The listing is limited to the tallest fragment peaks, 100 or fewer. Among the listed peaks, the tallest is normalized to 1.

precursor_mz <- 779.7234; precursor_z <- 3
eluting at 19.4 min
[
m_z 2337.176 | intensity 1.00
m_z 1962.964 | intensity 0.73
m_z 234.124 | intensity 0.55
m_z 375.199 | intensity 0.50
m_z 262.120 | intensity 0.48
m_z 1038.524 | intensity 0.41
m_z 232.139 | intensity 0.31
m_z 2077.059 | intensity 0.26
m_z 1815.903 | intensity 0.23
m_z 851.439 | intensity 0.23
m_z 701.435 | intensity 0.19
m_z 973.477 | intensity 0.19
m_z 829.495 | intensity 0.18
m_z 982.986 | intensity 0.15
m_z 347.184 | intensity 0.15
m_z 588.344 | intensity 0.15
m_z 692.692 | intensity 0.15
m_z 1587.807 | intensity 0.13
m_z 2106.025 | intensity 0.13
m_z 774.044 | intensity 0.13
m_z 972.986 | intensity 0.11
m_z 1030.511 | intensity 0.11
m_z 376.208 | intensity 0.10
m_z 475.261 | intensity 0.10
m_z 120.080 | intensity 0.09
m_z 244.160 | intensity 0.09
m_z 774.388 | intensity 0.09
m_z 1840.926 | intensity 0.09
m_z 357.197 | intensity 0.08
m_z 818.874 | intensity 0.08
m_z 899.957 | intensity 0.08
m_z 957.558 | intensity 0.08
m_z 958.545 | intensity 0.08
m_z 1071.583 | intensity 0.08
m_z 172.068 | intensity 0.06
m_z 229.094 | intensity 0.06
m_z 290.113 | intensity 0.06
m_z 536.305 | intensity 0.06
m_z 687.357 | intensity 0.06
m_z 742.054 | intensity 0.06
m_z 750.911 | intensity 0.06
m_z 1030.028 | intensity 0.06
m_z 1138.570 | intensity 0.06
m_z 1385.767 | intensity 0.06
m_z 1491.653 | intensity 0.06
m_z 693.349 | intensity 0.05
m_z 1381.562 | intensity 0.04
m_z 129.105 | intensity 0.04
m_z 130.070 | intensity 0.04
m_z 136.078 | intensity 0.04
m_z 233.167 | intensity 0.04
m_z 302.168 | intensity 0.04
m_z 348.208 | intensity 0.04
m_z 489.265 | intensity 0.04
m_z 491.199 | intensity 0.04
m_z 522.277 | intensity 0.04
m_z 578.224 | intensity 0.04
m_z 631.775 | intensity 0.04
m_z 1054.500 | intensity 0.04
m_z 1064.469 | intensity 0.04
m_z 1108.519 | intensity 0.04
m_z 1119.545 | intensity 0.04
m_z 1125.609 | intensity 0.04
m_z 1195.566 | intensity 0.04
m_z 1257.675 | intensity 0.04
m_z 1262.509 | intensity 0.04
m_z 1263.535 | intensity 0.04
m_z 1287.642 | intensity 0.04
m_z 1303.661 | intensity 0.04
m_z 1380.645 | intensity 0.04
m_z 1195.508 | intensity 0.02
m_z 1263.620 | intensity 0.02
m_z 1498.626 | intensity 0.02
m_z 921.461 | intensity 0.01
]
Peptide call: NFIFNNSDKDANGAQLIKDGR
Reliability: 0.99
Other contenders: none found
Formula: C100H157N31O34
Monoisotopic mass: 2336.1509 Da
Matched intensity: 73%
Residues whose order the peaks leave open: N1-F2, S7-D8, D10-A11, G13-A14, K18-D19, G20-R21
Ion assignments:
ion	m/z
F immonium	120.080
internal-NN	229.094
y2	232.139
a2	234.124
b2	262.120
b3-H2O	357.197
b3	375.199
y4	475.261
b4	522.277
y10++	536.305
y5	588.344
y19+++	692.692
y6	701.435
prec-NH3+++	774.044
b15++	818.874
y7	829.495
y16++	851.439
y9	957.558
y18-H2O++	972.986
y18-NH3++	973.477
y19-NH3++	1030.028
y19++	1038.524
y10	1071.583
y11-NH3	1125.609
y12	1257.675
b12	1380.645
y13	1385.767
b14-NH3	1491.653
y15	1587.807
y17	1815.903
y18	1962.964
b19	2106.025
prec	2337.176

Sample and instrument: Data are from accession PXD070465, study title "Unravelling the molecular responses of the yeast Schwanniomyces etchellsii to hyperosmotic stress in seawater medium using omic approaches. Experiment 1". Sample conditions: organism: Schwanniomyces etchellsii; strain: CECT 11406; material: yeast cells. The digesting enzyme was trypsin. Mass spectrometer used: TripleTOF 6600+.